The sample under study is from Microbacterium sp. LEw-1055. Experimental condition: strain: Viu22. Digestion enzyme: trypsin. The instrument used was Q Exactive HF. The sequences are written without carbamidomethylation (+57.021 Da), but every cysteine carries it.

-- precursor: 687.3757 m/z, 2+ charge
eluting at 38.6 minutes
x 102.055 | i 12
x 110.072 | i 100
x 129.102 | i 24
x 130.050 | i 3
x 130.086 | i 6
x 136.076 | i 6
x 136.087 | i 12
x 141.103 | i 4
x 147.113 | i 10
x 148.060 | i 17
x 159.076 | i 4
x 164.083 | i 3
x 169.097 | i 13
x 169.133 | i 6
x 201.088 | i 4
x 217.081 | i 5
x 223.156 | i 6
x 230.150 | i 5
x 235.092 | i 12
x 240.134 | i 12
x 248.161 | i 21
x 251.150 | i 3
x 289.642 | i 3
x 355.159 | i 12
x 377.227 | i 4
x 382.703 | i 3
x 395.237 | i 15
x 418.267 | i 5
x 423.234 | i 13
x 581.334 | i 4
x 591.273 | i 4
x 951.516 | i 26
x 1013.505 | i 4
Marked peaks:
147.113,y1
248.161,y2
418.267,y4
581.334,y5
951.516,y9
423.234,b4
1013.505,b10
129.102,y1-H2O
130.086,y1-NH3
230.150,y2-H2O
395.237,a4
223.156,LH-CO internal
251.150,LH internal
110.072,imm. H
136.076,imm. Y
Sequence: ATLHPSSVYGITK
Confidence: 0.99
Formula: C62H100N16O19 | Calculated mass: 1372.7351 Da | Precursor error: +1.3 ppm | Intensity explained: 65% | Bonds covered: 6 of 12 | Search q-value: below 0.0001 | Residues whose order the peaks leave open: A1-H4, P5-V8